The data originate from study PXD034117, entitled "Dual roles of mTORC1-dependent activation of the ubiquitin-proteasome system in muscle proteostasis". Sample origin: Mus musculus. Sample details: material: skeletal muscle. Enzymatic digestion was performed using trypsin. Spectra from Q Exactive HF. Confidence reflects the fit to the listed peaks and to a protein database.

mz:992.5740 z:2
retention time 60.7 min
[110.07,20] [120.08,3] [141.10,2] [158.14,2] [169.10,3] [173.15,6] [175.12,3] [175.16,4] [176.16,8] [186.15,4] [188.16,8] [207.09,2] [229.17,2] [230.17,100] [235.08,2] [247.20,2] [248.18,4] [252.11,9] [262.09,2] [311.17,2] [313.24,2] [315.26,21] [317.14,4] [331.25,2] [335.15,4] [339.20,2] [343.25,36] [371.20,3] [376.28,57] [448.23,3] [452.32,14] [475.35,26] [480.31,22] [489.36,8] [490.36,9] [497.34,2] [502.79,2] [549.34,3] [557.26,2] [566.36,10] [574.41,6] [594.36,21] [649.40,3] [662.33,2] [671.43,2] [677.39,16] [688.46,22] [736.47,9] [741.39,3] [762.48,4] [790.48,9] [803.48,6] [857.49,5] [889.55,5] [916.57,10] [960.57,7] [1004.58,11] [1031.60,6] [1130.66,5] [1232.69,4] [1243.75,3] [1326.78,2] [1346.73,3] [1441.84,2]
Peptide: (tmt)-LHNM(ox)IVDLDNVVK(tmt)
Reliability: very high, 99%
Molecular formula: C82[13C]8H152N20[15N]2O25S | Bond coverage: 12 of 12 | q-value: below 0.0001 | Protein match: MICOS complex subunit Mic60 (Immt, Q8CAQ8) | Protein positions: 330-342 | Neutral mass: 1983.133 Da | Residues the ladder does not order: none
Labelled peaks: y1 = 376.28 | y2 = 475.35 | y3 = 574.41 | y4 = 688.46 | y5 = 803.48 | y6 = 916.57 | y7 = 1031.60 | y8 = 1130.66 | y9 = 1243.75 | b1 = 343.25 | b2 = 480.31 | b3 = 594.36 | b4 = 741.39 | y4-NH3 = 671.43 | y10-CH4SO = 1326.78 | b4-CH4SO = 677.39 | b5-CH4SO = 790.48 | b6-CH4SO = 889.55 | b7-CH4SO = 1004.58 | b9-CH4SO = 1232.69 | b10-CH4SO = 1346.73 | a1 = 315.26 | a2 = 452.32 | a3 = 566.36 | parent-CH4SO^2 = 960.57 | internal-HN = 252.11 | internal-NM(ox) = 262.09 | imm. H = 110.07 | intact tag = 230.17